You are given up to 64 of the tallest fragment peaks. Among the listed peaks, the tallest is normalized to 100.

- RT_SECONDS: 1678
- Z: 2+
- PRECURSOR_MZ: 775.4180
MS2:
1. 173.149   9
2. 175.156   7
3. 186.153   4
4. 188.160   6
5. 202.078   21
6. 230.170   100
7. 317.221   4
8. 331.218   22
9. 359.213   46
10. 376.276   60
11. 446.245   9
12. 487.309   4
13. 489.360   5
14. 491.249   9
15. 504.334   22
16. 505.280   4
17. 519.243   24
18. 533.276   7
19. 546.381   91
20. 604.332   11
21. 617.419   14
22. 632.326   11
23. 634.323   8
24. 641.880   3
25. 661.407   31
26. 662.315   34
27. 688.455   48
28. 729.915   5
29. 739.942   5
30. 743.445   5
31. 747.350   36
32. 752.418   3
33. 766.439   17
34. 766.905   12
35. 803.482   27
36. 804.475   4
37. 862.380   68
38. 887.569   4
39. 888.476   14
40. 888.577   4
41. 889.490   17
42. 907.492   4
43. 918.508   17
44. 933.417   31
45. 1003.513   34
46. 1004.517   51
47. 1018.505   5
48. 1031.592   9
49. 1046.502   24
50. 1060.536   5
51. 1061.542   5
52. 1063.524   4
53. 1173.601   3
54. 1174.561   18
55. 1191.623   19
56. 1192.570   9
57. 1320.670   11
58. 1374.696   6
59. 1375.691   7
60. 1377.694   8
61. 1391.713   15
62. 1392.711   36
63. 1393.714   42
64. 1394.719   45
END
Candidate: (tmt)-EC(cam)IDDALQK(tmt) [99%]
PTMs: a TMT 6/10/11-plex tag on the N-terminus, carbamidomethylation on C2 and a TMT 6/10/11-plex tag on K9
Mass error: -0.6 ppm
Share of listed intensity explained: 51%
Cleavages seen: 8 of 8
Order not shown by the fragments: none
Matched peaks:
- 230.170: tag ion
- 331.218: a1+
- 359.213: b1+
- 376.276: y1+
- 487.309: y2-NH3+
- 491.249: a2+
- 504.334: y2+
- 519.243: b2+
- 604.332: a3+
- 617.419: y3+
- 632.326: b3+
- 688.455: y4+
- 747.350: b4+
- 766.905: p-NH3++
- 803.482: y5+
- 862.380: b5+
- 918.508: y6+
- 933.417: b6+
- 1018.505: a7+
- 1031.592: y7+
- 1046.502: b7+
- 1174.561: b8+
- 1191.623: y8+

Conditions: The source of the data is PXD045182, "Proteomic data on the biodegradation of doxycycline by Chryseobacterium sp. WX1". Species: Chryseobacterium sp. P567. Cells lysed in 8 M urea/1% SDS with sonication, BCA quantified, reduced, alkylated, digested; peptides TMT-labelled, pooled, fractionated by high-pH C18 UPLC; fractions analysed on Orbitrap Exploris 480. Experimental condition: strain: WX1; material: cells; time: 24 h; medium: doxycycline degradation medium. Proteins were cut into peptides with trypsin. Fragmentation: HCD; instrument: Orbitrap Exploris 480.